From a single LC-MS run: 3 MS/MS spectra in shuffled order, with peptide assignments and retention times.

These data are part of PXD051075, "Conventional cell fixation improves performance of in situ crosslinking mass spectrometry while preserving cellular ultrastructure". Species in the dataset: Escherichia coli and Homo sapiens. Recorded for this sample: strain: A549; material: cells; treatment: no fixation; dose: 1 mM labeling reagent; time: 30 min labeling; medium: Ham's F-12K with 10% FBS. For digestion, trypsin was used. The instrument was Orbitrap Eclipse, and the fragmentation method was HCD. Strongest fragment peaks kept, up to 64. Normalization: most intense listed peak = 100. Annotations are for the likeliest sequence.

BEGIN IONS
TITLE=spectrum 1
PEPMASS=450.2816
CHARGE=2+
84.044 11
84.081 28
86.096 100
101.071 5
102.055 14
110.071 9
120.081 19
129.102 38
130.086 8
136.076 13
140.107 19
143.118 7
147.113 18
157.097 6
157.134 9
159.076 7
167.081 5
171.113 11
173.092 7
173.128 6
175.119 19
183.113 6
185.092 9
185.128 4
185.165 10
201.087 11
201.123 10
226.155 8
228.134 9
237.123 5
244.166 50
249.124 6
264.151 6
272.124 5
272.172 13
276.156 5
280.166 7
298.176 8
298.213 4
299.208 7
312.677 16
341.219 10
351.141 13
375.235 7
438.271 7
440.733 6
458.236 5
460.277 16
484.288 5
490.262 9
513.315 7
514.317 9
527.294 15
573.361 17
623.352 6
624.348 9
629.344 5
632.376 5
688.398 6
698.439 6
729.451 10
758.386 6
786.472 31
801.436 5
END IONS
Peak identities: {"y1": 147.113, "y2": 276.156, "y3": 460.277, "y4": 573.361, "y6": 729.451, "y7": 786.472, "b2": 171.113, "b3": 228.134, "y1-H2O": 129.102, "y1-NH3": 130.086, "a2": 143.118, "immonium E-H2O": 84.044, "immonium K-NH3": 84.081, "immonium L/I": 86.096, "immonium E": 102.055}
Putative peptide: LGGVIK[+56.0262]EK
Estimated probability: 90%
Close rivals: nothing close
Elution time: 43.4 minutes

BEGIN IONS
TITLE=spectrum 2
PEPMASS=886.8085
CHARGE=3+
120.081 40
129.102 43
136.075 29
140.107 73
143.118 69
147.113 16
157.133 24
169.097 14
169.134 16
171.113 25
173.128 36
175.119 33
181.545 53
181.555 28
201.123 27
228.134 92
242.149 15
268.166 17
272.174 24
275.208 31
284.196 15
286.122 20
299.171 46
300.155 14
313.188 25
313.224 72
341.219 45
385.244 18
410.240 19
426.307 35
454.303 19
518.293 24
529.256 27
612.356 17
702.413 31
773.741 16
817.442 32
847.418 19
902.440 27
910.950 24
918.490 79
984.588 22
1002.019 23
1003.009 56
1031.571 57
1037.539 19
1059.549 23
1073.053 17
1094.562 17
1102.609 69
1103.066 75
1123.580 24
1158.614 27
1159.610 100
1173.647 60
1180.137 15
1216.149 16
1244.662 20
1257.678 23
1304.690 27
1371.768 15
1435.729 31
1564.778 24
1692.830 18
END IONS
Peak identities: {"y1": 147.113, "y2": 275.208, "y4": 518.293, "y6": 702.413, "y7": 817.442, "y8": 918.490, "y9": 1031.571, "y10": 1102.609, "y11": 1173.647, "y12": 1304.690, "y13": 1435.729, "y14": 1564.778, "y15": 1692.830, "y16(2+)": 910.950, "y17(2+)": 1003.009, "y18(2+)": 1059.549, "y19(2+)": 1103.066, "y20(2+)": 1159.610, "y21(2+)": 1216.149, "y22(2+)": 1244.662, "b2": 171.113, "b3": 228.134, "b4": 341.219, "b5": 454.303, "b11(2+)": 612.356, "y1-H2O": 129.102, "y16-NH3(2+)": 902.440, "y19-NH3(2+)": 1094.562, "a2": 143.118, "a4": 313.224, "a5": 426.307, "int(LS-CO)": 173.128, "int(LS)": 201.123, "int(IQ)": 242.149, "int(LGI)": 284.196, "int(DAI)": 300.155, "int(K[+56.0262]Q)": 313.188, "int(SLK[+56.0262])": 385.244}
Putative peptide: GLGILSLK[+56.0262]QQEMMAALTDAIQDKK
Estimated probability: 90%
Close rivals: nothing close
Elution time: 200.2 minutes

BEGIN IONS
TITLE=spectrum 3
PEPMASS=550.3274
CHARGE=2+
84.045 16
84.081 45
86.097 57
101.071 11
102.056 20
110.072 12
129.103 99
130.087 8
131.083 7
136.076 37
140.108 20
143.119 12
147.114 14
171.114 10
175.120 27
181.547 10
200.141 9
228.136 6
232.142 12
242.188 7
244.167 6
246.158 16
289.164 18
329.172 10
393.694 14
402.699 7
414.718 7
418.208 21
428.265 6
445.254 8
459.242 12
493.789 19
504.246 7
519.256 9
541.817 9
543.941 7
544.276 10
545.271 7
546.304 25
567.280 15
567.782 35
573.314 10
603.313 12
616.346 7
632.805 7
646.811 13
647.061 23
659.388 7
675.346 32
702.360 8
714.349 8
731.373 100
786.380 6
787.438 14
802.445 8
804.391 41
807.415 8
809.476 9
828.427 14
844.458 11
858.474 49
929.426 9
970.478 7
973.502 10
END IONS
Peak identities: {"y1": 175.120, "y2": 246.158, "y4": 504.246, "y5": 603.313, "y6": 787.438, "y7": 858.474, "y8(2+)": 493.789, "b2": 242.188, "precursor-NH3(2+)": 541.817, "immonium E-H2O": 84.045, "immonium K-NH3": 84.081, "immonium L/I": 86.097, "immonium E": 102.056}
Putative peptide: LKAK[+56.0262]VEEAR
Estimated probability: 90%
Close rivals: nothing close
Elution time: 23.0 minutes